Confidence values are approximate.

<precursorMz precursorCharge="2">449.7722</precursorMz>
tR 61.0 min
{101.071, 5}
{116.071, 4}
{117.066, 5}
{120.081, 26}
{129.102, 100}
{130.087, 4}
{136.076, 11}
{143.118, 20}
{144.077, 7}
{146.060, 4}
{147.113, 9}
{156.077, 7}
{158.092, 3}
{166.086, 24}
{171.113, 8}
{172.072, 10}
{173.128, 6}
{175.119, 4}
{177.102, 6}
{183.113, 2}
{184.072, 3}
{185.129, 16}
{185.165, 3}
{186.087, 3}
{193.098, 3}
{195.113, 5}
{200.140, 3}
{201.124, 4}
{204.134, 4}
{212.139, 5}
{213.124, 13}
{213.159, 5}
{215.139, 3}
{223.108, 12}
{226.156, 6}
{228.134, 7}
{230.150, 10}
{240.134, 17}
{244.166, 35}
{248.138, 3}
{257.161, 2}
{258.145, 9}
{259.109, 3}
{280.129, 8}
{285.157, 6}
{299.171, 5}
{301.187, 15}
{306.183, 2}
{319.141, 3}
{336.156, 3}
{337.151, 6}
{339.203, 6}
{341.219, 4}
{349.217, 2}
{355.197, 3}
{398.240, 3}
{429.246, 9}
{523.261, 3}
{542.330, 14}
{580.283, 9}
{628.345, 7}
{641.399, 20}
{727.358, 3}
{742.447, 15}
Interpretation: [Carbamidomethyl]-VTVLGQPK [0.90]
PTMs: carbamidomethylation on the N-terminus
Elemental formula: C40H71N11O12
Error: +1.6 ppm
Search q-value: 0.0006
Precursor neutral mass: 897.530 Da
Stretches of unproven order: G5-Q6
Peak annotations: 101.07 = Q immonium | 129.10 = a1 | 130.09 = y1-NH3 | 143.12 = LG-CO internal | 147.11 = y1 | 158.09 = GQ-CO internal | 171.11 = LG internal | 173.13 = TV-CO internal | 183.11 = TV-H2O internal | 185.17 = VL-CO internal | 186.09 = GQ internal | 201.12 = TV internal | 213.16 = VL internal | 226.16 = y2-H2O | 230.15 = a2 | 240.13 = b2-H2O | 244.17 = y2 | 258.15 = b2 | 299.17 = LGQ internal | 339.20 = b3-H2O | 355.20 = y3-NH3 | 398.24 = VLGQ internal | 429.25 = y4 | 542.33 = y5 | 641.40 = y6 | 742.45 = y7

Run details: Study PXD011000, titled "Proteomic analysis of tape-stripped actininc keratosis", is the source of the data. The sample originates from Homo sapiens. Tape-stripped stratum corneum; RapiGest extraction with sonication and heating, TCEP reduction, iodoacetamide alkylation, trypsin digestion, Oasis HLB desalting; label-free LC-MS/MS on Q Exactive. Sample conditions: material: skin stratum corneum (tape strip); clinical group: normal skin. The peptides result from digestion with trypsin. Acquisition: HCD on Q Exactive.